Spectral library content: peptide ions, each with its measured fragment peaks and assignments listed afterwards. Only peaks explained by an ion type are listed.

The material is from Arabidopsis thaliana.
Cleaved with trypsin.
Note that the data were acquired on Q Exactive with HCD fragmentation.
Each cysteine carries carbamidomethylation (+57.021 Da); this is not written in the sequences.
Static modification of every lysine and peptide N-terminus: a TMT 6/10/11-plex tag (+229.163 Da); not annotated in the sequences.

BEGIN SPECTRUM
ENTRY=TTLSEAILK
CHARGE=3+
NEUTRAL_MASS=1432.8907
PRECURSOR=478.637
m/e;rel_int;Ion
102.055;24;Imm-E
157.133;45;internal AI-CO
185.128;16;internal AI
189.086;10;internal SE-CO
199.071;64;internal SE-H2O
217.081;47;internal SE
230.170;134;whole tag
245.182;18;y2²⁺
288.120;10;internal SEA
331.216;47;b1
359.249;10;y1-NH3
376.275;743;y1
404.271;10;a2
414.255;25;b2-H2O
432.265;171;b2
489.359;999;y2
517.353;42;a3
527.338;23;b3-H2O
545.349;222;b3
602.444;172;y3
614.371;232;b4-H2O
632.381;210;b4
673.482;66;y4
733.429;131;a5
743.414;84;b5-H2O
761.424;737;b5
804.466;78;a6
814.447;24;b6-H2O
832.461;553;b6
945.540;55;b7
END SPECTRUM
Confidence in the match: 0.99

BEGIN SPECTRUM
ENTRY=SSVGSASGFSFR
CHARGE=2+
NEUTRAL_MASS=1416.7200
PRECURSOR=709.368
m/e;rel_int;Ion
120.081;369;Imm-F
158.092;147;y1-NH3
175.119;449;y1
207.111;139;internal FS-CO
230.170;999;whole tag
235.106;79;internal FS
289.205;133;a1
305.160;178;y2-NH3
317.201;233;b1
322.185;64;y2
392.191;88;y3-NH3
404.234;245;b2
475.308;150;a3
503.299;168;b3
560.321;97;b4
629.344;56;b5-H2O
647.357;153;b5
700.362;507;precursor-H2O²⁺
718.393;229;b6
771.376;76;y7
805.420;183;b7
844.430;75;b8-H2O
858.419;67;y8
862.448;484;b8
915.430;414;y9
981.511;134;a9
1009.510;206;b9
1014.504;209;y10
1078.520;99;b10-H2O
1096.534;238;b10
1101.524;263;y11
END SPECTRUM
Confidence in the match: 0.99

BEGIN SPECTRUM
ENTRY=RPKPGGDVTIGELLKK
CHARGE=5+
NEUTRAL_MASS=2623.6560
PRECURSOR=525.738
m/e;rel_int;Ion
230.170;239;whole tag
367.271;98;y2²⁺
376.275;360;y1
389.573;450;b7³⁺
412.278;101;b3-NH3²⁺
422.595;53;b8³⁺
423.812;158;y3²⁺
456.278;199;b9³⁺
480.354;194;y4²⁺
512.980;50;b11³⁺
544.875;152;y5²⁺
555.995;65;b12³⁺
573.386;999;y6²⁺
575.337;91;b7-NH3²⁺
583.855;401;b7²⁺
629.927;224;y7²⁺
633.391;128;b8²⁺
674.908;198;b9-H2O²⁺
680.454;68;y8²⁺
683.914;260;b9²⁺
729.989;48;y9²⁺
768.967;55;b11²⁺
769.466;56;b11²⁺ isotope
833.487;74;b12²⁺
END SPECTRUM
Confidence in the match: 0.99

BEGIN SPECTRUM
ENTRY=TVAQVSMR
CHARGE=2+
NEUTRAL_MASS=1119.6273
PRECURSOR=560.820
m/e;rel_int;Ion
158.092;237;y1-NH3
175.119;999;y1
191.083;115;internal SM-CO
219.077;80;internal SM
230.170;884;whole tag
289.132;200;y2-NH3
299.171;113;internal VAQ
303.222;158;a1
306.157;59;y2
331.217;384;b1
376.165;191;y3-NH3
393.187;99;y3
402.289;79;a2
430.286;294;b2
492.255;71;y4
501.321;455;b3
551.817;365;precursor-H2O²⁺
601.383;102;a4
620.315;126;y5
629.381;981;b4
673.334;58;y6-H2O
691.357;403;y6
700.451;70;a5
728.454;432;b5
787.488;73;a6
790.420;471;y7
797.472;209;b6-H2O
815.485;553;b6
END SPECTRUM
Confidence in the match: 0.99

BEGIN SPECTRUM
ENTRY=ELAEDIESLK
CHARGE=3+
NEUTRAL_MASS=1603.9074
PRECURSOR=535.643
m/e;rel_int;Ion
173.128;42;internal SL-CO
201.123;46;internal SL
227.066;21;internal ED-H2O
230.170;66;whole tag
243.134;14;internal IE
245.077;25;internal ED
245.183;18;y2²⁺
316.114;10;internal AED
359.211;51;b1
376.275;457;y1
444.302;13;a2
472.296;101;b2
489.359;162;y2
515.338;10;a3
543.334;170;b3
558.381;16;y3-H2O
576.391;390;y3
644.383;16;a4
672.377;143;b4
687.424;82;y4-H2O
705.435;213;y4
769.394;25;b5-H2O
787.403;999;b5
872.493;17;a6
900.488;114;b6
1029.530;31;b7
1098.552;44;b8-H2O
1116.557;12;b8
END SPECTRUM
Confidence in the match: 0.99